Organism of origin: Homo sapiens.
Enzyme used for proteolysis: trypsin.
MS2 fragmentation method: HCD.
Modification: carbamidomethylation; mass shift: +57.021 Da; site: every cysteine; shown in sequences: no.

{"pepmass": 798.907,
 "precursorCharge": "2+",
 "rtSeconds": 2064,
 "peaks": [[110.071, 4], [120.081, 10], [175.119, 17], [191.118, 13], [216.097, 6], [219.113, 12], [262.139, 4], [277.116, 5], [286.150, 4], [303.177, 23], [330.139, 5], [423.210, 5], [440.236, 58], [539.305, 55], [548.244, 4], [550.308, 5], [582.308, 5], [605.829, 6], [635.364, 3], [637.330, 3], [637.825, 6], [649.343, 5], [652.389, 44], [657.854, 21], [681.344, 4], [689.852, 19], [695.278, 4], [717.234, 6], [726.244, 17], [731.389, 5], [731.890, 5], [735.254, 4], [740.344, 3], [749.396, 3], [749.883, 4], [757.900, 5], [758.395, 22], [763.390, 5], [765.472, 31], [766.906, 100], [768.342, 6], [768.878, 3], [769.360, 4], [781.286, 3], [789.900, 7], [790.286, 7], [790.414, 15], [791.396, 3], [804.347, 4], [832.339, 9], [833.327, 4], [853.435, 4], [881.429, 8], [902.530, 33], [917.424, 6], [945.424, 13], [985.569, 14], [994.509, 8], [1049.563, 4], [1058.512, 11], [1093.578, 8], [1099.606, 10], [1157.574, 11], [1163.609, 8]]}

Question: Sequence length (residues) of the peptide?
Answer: The peptide has 13 residues.

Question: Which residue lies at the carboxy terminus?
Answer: R, arginine.

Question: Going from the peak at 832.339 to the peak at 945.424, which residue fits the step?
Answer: The step is 113.085; leucine or isoleucine (L/I) has residue mass 113.084 and matches it.

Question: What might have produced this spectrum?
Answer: AFSQNM(ox)HLIVHQR [99%]

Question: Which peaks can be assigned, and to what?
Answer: 766.906 (p-CH4SO++), 440.236 (y3+), 539.305 (y4+), 652.389 (y5+), 902.530 (y7+), 765.472 (y6+), 303.177 (y2+), 657.854 (y11-CH4SO++), 689.852 (y11++), 175.119 (y1+), 985.569 (y8-CH4SO+), 945.424 (b8+), 191.118 (a2+), 219.113 (b2+), 1058.512 (b9+), 1157.574 (b10+), 120.081 (immonium F), 1099.606 (y9-CH4SO+), 832.339 (b7+), 881.429 (b8-CH4SO+), 1093.578 (b10-CH4SO+), 994.509 (b9-CH4SO+), 1163.609 (y9+), 789.900 (p-H2O++), 768.342 (b7-CH4SO+), 216.097 (internal SQ), 917.424 (a8+), 637.825 (y10-NH3++), 582.308 (y9++), 550.308 (y9-CH4SO++), 731.890 (y12-CH4SO++ M+1), 763.390 (y12++), 330.139 (internal SQN), 423.210 (y3-NH3+), 731.389 (y12-CH4SO++), 548.244 (b5+), 695.278 (b6+), 804.347 (a7+), 681.344 (y11-NH3++), 1049.563 (y8+), 286.150 (y2-NH3+), 110.071 (immonium H), 635.364 (y5-NH3+)

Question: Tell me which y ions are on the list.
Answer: y1, y2, y3, y4, y5, y6, y7, y8, y9, y11 and y12.

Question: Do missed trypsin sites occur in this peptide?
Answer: The peptide contains none.

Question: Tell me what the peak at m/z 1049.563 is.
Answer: m/z 1049.563 is labelled y8+, which refers to the last 8 residues (MHLIVHQR), charge 1+.